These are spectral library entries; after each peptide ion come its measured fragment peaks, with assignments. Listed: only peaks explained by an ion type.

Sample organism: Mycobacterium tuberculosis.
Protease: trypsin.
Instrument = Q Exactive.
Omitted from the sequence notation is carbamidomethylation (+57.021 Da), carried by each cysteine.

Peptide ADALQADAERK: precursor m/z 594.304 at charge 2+
(258.107,999) <b3>, (689.364,724) <y6>,
(817.410,560) <y7>, (187.072,529) <b2>,
(303.213,334) <y2>, (147.113,306) <y1>
Est. probability: 0.99

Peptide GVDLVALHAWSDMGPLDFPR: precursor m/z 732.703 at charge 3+
(129.103,999) <a2>, (419.240,813) <y3>,
(272.125,713) <b3>, (801.418,508) <y7>,
(157.098,446) <b2>, (744.396,422) <y6>,
(110.072,403) <imm. H>, (534.263,339) <y4>,
(175.119,322) <y1>, (120.082,318) <imm. F>,
(1134.533,271) <y10>, (322.188,271) <internal ALH>,
(932.457,261) <y8>, (1391.625,219) <y12>,
(159.091,215) <imm. W>, (647.356,197) <y5>,
(328.187,170) <internal VDL>, (272.173,167) <y2>,
(385.209,155) <b4>, (399.224,155) <internal DLVA>,
(1047.480,152) <y9>, (357.216,140) <a4>,
(104.053,139) <imm. M>, (876.508,124) <b9>,
(372.706,117) <y6^2>, (326.173,97) <internal PLD>,
(401.219,95) <y7^2>, (255.146,95) <y2-17>,
(906.450,83) <y16^2>, (805.451,80) <b8>,
(402.213,80) <y3-17>, (284.199,72) <internal LVA>
Est. probability: 0.99